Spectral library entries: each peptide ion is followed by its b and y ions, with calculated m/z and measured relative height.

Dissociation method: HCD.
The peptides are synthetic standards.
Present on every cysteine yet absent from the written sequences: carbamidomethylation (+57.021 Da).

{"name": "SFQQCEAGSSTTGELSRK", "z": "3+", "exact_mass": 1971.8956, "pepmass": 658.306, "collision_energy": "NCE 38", "msms": [[147.113, 7.3, "y1"], [235.108, 41.0, "b2"], [252.169, 1.1, "y4^2"], [303.214, 8.0, "y2"], [345.201, 6.1, "y6^2"], [363.166, 15.7, "b3"], [390.246, 30.9, "y3"], [395.725, 16.6, "y7^2"], [446.248, 9.6, "y8^2"], [489.764, 7.5, "y9^2"], [491.225, 5.4, "b4"], [503.330, 51.2, "y4"], [533.280, 11.3, "y10^2"], [561.791, 18.8, "y11^2"], [597.310, 23.4, "y12^2"], [632.373, 21.1, "y5"], [661.831, 7.2, "y13^2"], [689.394, 100.0, "y6"], [741.846, 16.4, "y14^2"], [780.298, 2.3, "b6"], [790.442, 83.4, "y7"], [869.905, 2.1, "y16^2"], [891.489, 44.1, "y8"], [978.521, 42.2, "y9"], [1065.553, 30.4, "y10"], [1122.575, 60.4, "y11"], [1193.612, 42.6, "y12"], [1322.655, 15.3, "y13"], [1482.685, 6.3, "y14"]]}

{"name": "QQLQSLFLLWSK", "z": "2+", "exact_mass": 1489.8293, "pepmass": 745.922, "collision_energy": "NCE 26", "msms": [[147.113, 10.0, "y1"], [234.145, 51.9, "y2"], [257.124, 37.3, "b2"], [370.208, 29.0, "b3"], [420.224, 69.3, "y3"], [498.267, 4.7, "b4"], [533.308, 36.2, "y4"], [561.321, 7.2, "y9^2"], [585.299, 1.2, "b5"], [617.863, 7.1, "y10^2"], [646.392, 30.2, "y5"], [681.893, 1.0, "y11^2"], [793.461, 63.2, "y6"], [845.452, 1.3, "b7"], [906.545, 34.9, "y7"], [958.536, 4.5, "b8"], [993.577, 100.0, "y8"], [1071.620, 4.3, "b9"], [1121.635, 50.5, "y9"], [1234.719, 58.6, "y10"], [1362.778, 1.1, "y11"]]}

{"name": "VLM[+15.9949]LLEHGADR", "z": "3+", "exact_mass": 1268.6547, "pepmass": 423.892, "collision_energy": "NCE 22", "msms": [[175.119, 2.4, "y1"], [213.160, 18.4, "b2"], [278.135, 2.5, "y5^2"], [342.657, 2.4, "y6^2"], [360.195, 4.4, "b3"], [399.199, 5.5, "y7^2"], [418.204, 3.7, "y4"], [455.741, 25.0, "y8^2"], [529.258, 100.0, "y9^2"], [555.263, 3.8, "y5"], [585.800, 43.3, "y10^2"], [684.306, 4.2, "y6"], [797.390, 3.4, "y7"], [910.474, 1.5, "y8"]]}

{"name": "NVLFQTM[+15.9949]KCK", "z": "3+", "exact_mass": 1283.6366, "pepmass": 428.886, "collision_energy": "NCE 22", "msms": [[147.113, 2.3, "y1"], [214.119, 12.2, "b2"], [307.143, 1.3, "y2"], [327.203, 1.8, "b3"], [342.164, 1.7, "y5^2"], [406.194, 5.9, "y6^2"], [435.238, 0.4, "y3"], [479.728, 34.0, "y7^2"], [536.270, 100.0, "y8^2"], [582.274, 0.7, "y4"], [585.804, 7.8, "y9^2"], [683.321, 2.5, "y5"], [811.380, 2.8, "y6"]]}

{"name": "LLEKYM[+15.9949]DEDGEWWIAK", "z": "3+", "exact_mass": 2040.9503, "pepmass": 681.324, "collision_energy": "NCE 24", "msms": [[147.113, 5.0, "y1"], [218.150, 12.2, "y2"], [227.175, 29.1, "b2"], [331.234, 5.1, "y3"], [352.200, 3.4, "y5^2"], [356.218, 1.2, "b3"], [455.223, 2.2, "b7^2"], [502.745, 1.2, "y8^2"], [517.313, 8.5, "y4"], [519.744, 5.8, "b8^2"], [577.258, 7.2, "b9^2"], [605.768, 1.3, "b10^2"], [670.290, 5.4, "b11^2"], [703.393, 15.8, "y5"], [763.329, 1.3, "b12^2"], [794.412, 2.2, "b6"], [832.435, 1.7, "y6"], [843.877, 11.3, "y13^2"], [856.369, 1.6, "b13^2"], [889.457, 15.6, "y7"], [908.398, 100.0, "y14^2"], [912.911, 3.9, "b14^2"], [964.940, 38.5, "y15^2"], [1004.484, 19.5, "y8"], [1133.526, 1.3, "y9"], [1153.508, 1.4, "b9"], [1248.553, 1.6, "y10"], [1339.572, 1.3, "b11"]]}

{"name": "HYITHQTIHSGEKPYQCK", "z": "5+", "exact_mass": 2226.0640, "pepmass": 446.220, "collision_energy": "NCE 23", "msms": [[147.113, 13.4, "y1"], [301.130, 8.4, "b2"], [326.664, 31.1, "b5^2"], [348.163, 19.5, "y5^2"], [366.175, 9.2, "y9^3"], [377.861, 62.6, "b9^3"], [390.693, 12.2, "b6^2"], [411.861, 18.1, "y10^3"], [414.214, 12.4, "b3"], [435.202, 24.3, "y3"], [441.217, 57.9, "b7^2"], [483.238, 19.7, "y12^3"], [497.759, 20.0, "b8^2"], [505.242, 20.5, "y8^2"], [511.592, 15.6, "b13^3"], [515.261, 20.1, "b4"], [525.924, 21.2, "y13^3"], [548.758, 100.0, "y9^2"], [566.288, 17.3, "b9^2"], [571.611, 15.2, "y14^3"], [605.293, 15.0, "y15^3"], [617.288, 10.0, "y10^2"], [695.318, 18.7, "y5"]]}

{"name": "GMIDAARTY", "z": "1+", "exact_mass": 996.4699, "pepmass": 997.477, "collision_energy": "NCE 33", "msms": [[189.069, 4.5, "b2"], [283.129, 5.8, "y2"], [302.153, 4.0, "b3"], [417.180, 6.9, "b4"], [439.230, 4.1, "y3"], [488.217, 8.3, "b5"], [510.267, 6.3, "y4"], [559.254, 5.3, "b6"], [581.304, 100.0, "y5"], [696.331, 3.9, "y6"], [715.356, 21.8, "b7"], [816.403, 7.5, "b8"]]}

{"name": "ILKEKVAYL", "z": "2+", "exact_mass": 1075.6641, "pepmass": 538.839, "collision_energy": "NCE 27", "msms": [[132.102, 11.5, "y1"], [227.175, 32.8, "b2"], [295.165, 25.3, "y2"], [355.270, 2.3, "b3"], [366.202, 2.4, "y3"], [391.760, 1.2, "b7^2"], [425.755, 68.8, "y7^2"], [465.271, 2.0, "y4"], [473.292, 27.3, "b8^2"], [482.297, 57.9, "y8^2"], [484.313, 5.4, "b4"], [593.366, 8.9, "y5"], [612.408, 3.8, "b5"], [711.476, 7.9, "b6"], [722.408, 33.5, "y6"], [782.513, 19.2, "b7"], [850.503, 100.0, "y7"], [945.577, 13.2, "b8"], [963.587, 18.7, "y8"]]}